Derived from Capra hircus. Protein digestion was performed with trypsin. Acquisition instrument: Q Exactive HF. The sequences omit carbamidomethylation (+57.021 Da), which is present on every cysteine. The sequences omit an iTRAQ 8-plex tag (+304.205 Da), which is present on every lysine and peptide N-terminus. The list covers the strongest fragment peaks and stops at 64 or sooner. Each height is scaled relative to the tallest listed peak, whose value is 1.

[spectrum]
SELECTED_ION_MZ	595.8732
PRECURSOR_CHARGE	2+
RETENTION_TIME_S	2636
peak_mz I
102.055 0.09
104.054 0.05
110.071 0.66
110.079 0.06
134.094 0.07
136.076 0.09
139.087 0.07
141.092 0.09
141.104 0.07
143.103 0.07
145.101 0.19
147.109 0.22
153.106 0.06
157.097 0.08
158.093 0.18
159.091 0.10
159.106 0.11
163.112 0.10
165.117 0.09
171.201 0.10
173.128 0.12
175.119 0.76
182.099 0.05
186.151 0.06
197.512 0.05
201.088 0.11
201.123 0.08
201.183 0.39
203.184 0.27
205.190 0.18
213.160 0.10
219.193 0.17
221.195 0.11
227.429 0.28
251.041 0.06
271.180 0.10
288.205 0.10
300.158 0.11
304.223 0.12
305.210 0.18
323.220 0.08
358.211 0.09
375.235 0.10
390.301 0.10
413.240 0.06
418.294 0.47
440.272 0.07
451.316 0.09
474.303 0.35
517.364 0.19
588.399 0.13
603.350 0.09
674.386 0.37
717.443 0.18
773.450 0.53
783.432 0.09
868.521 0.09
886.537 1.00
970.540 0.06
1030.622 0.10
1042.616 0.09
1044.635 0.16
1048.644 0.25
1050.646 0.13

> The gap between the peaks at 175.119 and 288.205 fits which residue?
The step is 113.086; leucine or isoleucine (L/I) has residue mass 113.084 and matches it.

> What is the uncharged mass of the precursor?
(m/z − 1.00728) × 2 = 1189.732 Da.

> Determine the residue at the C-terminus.
Arginine, i.e. R.

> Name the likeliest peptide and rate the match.
LVAEVSLR - 99%

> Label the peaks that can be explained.
mz,ion
102.055,E immonium
158.093,y1-NH3
175.119,y1
271.180,y2-NH3
288.205,y2
305.210,tag ion
358.211,y3-NH3
375.235,y3
390.301,a1
418.294,b1
474.303,y4
517.364,b2
588.399,b3
603.350,y5
674.386,y6
717.443,b4
773.450,y7

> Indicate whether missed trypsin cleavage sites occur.
There are none.

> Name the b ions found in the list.
b1, b2, b3 and b4.

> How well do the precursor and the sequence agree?
m/z (calc) = 595.8741; error = -1.6 ppm.

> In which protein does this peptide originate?
Protein-glutamine gamma-glutamyltransferase 2 (A0A8C2Y3X0), residues 603 to 610; it is shared, with other genes numbering 3.